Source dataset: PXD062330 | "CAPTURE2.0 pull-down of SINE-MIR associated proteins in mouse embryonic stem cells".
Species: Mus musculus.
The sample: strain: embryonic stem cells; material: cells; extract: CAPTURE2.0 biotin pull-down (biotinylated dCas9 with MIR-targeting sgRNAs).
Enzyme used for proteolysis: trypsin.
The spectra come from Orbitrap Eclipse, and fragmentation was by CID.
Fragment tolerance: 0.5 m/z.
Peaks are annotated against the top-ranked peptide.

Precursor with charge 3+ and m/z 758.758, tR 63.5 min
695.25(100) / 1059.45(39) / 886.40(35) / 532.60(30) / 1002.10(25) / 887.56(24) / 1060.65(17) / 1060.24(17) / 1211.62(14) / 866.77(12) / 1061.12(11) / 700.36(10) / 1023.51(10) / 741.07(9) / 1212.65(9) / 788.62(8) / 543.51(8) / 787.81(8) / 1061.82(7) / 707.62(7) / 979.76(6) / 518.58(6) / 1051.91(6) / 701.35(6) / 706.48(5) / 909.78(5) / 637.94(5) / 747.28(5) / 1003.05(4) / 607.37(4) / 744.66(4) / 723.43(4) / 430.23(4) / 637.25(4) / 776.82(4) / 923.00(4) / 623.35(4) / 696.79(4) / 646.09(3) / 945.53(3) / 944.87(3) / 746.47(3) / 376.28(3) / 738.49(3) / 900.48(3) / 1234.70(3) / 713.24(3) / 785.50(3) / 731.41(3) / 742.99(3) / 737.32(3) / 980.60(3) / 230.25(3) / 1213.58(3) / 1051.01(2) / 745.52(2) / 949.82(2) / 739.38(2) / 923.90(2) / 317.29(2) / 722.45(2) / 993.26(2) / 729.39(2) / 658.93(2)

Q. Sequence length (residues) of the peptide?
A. 16 amino acid residues.

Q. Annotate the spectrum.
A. 695.25 (b8 2+), 886.40 (y8), 532.60 (b5 2+), 1002.10 (b14 2+), 887.56 (y8 iso1), 1211.62 (y11), 866.77 (y13 2+), 700.36 (y6), 1212.65 (y11 iso1), 543.51 (b3), 979.76 (y15 2+), 701.35 (y6 iso1), 706.48 (b4), 909.78 (b12 2+), 723.43 (b9 2+), 430.23 (b2), 923.00 (y14 2+), 317.29 (b1)

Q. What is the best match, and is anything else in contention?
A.
1) (tmt)-SLIYK(tmt)PLDGEWGANPR (99%)

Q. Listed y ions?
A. y6, y8, y11, y13, y14 and y15.

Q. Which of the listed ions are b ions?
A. b1, b2, b3, b4, b5, b8, b9, b12 and b14.

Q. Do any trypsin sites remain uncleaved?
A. No, none.